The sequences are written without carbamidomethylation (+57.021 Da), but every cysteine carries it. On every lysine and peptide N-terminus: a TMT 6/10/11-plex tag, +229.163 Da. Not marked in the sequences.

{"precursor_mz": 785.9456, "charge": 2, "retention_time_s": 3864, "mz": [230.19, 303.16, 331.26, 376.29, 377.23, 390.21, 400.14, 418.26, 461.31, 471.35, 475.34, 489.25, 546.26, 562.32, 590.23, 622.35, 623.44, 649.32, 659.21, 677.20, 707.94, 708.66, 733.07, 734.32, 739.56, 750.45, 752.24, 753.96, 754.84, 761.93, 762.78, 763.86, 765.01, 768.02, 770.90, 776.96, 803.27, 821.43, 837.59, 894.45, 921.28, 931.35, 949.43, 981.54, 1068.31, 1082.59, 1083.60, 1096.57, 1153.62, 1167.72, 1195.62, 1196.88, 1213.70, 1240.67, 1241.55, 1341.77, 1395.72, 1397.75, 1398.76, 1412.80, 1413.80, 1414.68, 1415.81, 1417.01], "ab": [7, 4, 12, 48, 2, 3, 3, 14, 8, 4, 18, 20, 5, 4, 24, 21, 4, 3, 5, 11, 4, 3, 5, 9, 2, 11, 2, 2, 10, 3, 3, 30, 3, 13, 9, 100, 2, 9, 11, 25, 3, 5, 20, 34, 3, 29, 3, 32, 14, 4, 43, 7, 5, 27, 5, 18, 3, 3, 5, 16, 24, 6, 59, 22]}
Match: TSATSGSQFVK
Estimated probability: 99%
Modifications: only the fixed ones
Chemical formula: C63[13C]8H117N15[15N]2O22
Error: -0.1 ppm
Explained intensity: 65%
Bond coverage: 10 of 10
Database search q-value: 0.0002
From protein: Uncharacterized protein (PAPYR_7248, A0ABQ8UJ65)
Protein's organism: Paratrimastix pyriformis
Neutral mass: 1569.877 Da
Residues the ladder does not order: none
Fragment matches: prec-18^2+ (776.96), y1 (376.29), b10 (1195.62), y7 (981.54), b9 (1096.57), y8 (1082.59), y10 (1240.67), y6 (894.45), b4 (590.23), y3 (622.35), b8 (949.43), b3 (489.25), y2 (475.34), b2 (418.26), y9 (1153.62), b1 (331.26), y4 (750.45), y5 (837.59), b7 (821.43), b6 (734.32), a3 (461.31), y10 13C (1241.55), a1 (303.16), a4 (562.32), b3-18 (471.35), y3 13C (623.44), y8 13C (1083.60), b2-18 (400.14), a2 (390.21), a5 (649.32), y1 13C (377.23)

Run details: Origin (species): Paratrimastix pyriformis. Experimental condition: material: cells; tmt channels: differential centrifugation subcellular fractions (LOPIT). Proteins were subjected to digestion with trypsin. Fragmentation by CID; spectra measured on Orbitrap Fusion. Low-resolution MS/MS; allow 0.5 m/z on fragment masses.